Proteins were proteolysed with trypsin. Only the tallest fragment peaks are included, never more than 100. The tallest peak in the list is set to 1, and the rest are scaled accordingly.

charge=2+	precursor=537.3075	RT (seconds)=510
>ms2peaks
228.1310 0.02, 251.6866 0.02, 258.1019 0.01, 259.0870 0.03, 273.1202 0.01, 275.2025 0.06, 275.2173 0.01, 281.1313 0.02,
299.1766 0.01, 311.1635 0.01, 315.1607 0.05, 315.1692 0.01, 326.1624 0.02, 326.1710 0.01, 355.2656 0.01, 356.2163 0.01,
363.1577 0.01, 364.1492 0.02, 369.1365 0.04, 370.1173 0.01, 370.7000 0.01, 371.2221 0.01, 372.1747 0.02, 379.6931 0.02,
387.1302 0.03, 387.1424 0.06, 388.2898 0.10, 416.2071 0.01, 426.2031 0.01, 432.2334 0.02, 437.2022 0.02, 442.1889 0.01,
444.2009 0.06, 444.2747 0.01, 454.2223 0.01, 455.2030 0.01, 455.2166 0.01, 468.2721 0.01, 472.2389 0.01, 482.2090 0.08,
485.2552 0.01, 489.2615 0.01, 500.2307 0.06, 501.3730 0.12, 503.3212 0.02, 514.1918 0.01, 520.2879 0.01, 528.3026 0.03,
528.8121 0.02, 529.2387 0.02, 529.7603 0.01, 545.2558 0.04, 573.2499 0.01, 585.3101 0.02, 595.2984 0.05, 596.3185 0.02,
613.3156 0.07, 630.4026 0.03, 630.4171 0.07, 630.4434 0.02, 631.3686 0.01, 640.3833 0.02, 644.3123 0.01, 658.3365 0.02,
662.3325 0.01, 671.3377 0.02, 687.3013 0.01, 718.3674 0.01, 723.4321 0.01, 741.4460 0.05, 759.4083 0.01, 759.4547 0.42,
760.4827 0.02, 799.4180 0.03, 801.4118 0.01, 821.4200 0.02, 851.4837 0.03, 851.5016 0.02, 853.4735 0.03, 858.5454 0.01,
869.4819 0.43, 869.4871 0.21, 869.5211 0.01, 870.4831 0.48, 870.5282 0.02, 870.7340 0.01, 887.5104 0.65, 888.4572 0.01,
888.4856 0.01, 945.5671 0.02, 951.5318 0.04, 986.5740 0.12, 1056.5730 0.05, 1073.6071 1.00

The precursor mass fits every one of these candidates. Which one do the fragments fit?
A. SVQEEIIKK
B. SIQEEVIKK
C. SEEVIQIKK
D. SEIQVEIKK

Best fit: A
Matched b and y ion counts: 11 for A, 4 for B, 4 for C and 4 for D.

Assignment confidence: 99%
Assignments: int VQ (228.1310), y2 (275.2025), b3 (315.1692), int IIK (355.2656), int EII (356.2163), y6-H2O++ (371.2221), int EEI (372.1747), y3 (388.2898), b4-H2O (426.2031), b4 (444.2009), int EEII (485.2552), int QEEI (500.2307), y4 (501.3730), parent-H2O++ (528.3026), a5 (545.2558), b5 (573.2499), y5 (630.4171), y6-H2O (741.4460), y6 (759.4547), b7 (799.4180), y7-H2O (869.5211), y7-NH3 (870.4831), y7 (887.5104), y8 (986.5740), parent (1073.6071)